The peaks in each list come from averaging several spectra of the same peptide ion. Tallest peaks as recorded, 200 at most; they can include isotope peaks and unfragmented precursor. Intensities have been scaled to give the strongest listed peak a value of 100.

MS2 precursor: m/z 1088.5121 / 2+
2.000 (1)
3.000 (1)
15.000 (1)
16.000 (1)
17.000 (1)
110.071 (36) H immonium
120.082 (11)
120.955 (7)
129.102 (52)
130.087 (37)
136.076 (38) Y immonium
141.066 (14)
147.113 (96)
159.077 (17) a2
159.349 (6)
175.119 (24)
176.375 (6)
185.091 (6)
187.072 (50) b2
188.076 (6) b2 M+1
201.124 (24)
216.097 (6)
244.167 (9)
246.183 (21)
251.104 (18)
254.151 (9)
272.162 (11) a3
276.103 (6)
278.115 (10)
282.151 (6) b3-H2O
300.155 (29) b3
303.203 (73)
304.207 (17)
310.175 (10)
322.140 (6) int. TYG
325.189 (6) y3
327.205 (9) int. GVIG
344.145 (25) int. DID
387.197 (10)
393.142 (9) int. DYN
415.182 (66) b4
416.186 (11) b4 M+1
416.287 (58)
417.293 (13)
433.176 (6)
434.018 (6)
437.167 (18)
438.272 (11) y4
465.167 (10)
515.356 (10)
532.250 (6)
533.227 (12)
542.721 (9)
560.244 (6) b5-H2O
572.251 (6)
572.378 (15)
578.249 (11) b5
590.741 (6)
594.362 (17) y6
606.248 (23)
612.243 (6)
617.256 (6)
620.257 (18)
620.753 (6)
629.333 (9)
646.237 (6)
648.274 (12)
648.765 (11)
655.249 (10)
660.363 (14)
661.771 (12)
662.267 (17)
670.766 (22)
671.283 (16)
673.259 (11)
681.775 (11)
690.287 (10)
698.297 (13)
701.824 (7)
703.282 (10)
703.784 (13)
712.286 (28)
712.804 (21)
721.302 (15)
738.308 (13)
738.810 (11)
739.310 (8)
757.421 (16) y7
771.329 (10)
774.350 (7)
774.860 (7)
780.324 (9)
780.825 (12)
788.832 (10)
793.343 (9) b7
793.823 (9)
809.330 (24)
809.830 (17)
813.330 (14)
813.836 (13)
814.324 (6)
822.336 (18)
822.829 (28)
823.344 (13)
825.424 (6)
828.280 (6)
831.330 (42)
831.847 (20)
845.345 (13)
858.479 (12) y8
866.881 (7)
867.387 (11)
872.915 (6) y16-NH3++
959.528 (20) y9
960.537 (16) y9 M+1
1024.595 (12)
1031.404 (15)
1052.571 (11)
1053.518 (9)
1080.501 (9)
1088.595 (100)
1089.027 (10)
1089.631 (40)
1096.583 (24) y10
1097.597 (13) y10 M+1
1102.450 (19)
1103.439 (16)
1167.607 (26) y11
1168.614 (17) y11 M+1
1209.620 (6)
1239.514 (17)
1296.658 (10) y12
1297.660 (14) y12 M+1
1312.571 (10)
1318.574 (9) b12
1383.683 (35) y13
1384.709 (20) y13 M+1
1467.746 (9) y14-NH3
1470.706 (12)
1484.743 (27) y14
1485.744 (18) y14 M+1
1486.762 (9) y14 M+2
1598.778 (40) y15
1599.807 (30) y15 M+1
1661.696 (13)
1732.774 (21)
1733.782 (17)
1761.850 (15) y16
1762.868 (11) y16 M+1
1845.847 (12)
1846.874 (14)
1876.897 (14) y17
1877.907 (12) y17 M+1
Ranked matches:
#1 ADIDYNTSEAHTTYGVIGVK and a sodium ion in place of a proton (+21.982 Da), position not fixed by the fragments (confident)
Source protein: Small ribosomal subunit protein uS3 (rpsC, P0A7V3)
Location: 180-199

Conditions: The sample derives from Escherichia coli. Fragmented by HCD.